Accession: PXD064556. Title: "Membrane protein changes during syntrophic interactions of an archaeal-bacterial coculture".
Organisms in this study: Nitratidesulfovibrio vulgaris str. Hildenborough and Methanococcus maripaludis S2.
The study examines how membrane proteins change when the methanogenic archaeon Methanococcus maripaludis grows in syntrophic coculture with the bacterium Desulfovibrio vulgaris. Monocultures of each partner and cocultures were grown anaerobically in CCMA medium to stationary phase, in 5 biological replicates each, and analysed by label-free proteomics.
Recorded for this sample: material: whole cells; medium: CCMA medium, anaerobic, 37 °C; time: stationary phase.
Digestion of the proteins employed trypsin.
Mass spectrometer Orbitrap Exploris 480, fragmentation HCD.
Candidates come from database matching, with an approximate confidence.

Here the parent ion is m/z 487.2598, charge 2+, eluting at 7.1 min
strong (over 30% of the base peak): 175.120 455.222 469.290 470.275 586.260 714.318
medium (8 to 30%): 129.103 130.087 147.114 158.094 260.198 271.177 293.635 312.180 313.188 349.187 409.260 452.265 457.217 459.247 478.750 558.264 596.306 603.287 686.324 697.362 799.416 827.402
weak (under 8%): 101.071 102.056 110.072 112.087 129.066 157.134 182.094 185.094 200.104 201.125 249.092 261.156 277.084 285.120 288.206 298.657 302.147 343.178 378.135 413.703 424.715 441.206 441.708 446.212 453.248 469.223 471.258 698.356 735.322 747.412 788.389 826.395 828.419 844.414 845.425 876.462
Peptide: RDANEQLK
P(correct): 0.95
Not ruled out: none
PTMs: none; Precursor mass error: +6.4 ppm; Bond coverage: 5 of 7; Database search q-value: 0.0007; Measured neutral mass: 972.505 Da
Annotated peaks: imm. Q 101.071; imm. E 102.056; imm. R-NH3 112.087; y1-H2O 129.103; y1-NH3 130.087; y1 147.114; y2 260.198; b5-NH3^2 285.120; b5^2 293.635; b3 343.178; b4 457.217; precursor-NH3^2 478.750; a5 558.264; b5 586.260; a6 686.324; b6 714.318; b7 827.402